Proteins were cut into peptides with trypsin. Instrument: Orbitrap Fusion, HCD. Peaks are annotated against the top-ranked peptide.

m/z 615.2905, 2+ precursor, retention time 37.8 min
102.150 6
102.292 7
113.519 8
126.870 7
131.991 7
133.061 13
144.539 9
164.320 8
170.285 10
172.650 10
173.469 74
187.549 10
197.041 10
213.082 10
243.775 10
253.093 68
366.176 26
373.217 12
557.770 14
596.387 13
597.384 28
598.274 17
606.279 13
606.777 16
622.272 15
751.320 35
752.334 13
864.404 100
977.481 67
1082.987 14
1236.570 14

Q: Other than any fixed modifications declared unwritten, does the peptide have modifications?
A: Yes, list carbamidomethylation on C7.

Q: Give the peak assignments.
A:
622.272	y4
751.320	y5 +E
864.404	y6 +L
977.481	y7 +I
557.770	y8^2 +H
253.093	b2 +DH
366.176	b3 +I
606.279	parent-H2O^2
606.777	parent-NH3^2

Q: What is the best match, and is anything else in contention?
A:
- DHILETC[+57.0215]WR (0.99)